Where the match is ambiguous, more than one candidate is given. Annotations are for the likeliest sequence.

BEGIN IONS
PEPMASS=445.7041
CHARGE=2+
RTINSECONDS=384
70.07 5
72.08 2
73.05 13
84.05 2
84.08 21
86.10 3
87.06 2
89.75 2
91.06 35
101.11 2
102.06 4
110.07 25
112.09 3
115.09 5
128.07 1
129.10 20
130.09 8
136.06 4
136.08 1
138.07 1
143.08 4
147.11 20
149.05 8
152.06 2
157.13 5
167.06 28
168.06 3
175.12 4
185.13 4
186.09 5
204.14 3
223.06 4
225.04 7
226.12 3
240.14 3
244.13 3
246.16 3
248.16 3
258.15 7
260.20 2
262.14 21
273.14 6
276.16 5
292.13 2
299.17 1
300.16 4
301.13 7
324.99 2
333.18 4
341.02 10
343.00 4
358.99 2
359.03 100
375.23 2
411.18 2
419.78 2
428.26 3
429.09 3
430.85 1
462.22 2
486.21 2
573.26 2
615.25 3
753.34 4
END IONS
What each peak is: 84.05 imm E-H2O, 84.08 imm K-NH3, 101.11 imm K, 102.06 imm E, 110.07 imm H, 129.10 y1-H2O, 130.09 y1-NH3, 136.08 imm Y, 147.11 y1, 258.15 y2-H2O, 273.14 a2, 276.16 y2, 301.13 b2, 411.18 b3-H2O, 462.22 y4, 486.21 b4, 573.26 y5-NH3, 615.25 b5, 753.34 y6
Likeliest peptide: HYQGEEK
ID confidence: very strong, 99%
Lower-ranked matches: none
Modifications: none; Mass error: +0.7 ppm; Share of listed intensity explained: 30%; Protein match: General transcription factor IIF subunit 2 (GTF2F2, P13984); Species: Homo sapiens; Order not shown by the fragments: none

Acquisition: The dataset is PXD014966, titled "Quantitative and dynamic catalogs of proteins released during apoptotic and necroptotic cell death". Taxonomy: Homo sapiens. Urea denaturation and sonication, DTT reduction, iodoacetamide alkylation, LysC/trypsin overnight digestion, C18 StageTip cleanup; label-free LC-MS/MS on Orbitrap instruments. Sample conditions: time: 7 h; method: label-free. The peptides result from digestion with trypsin. Fragmentation by HCD.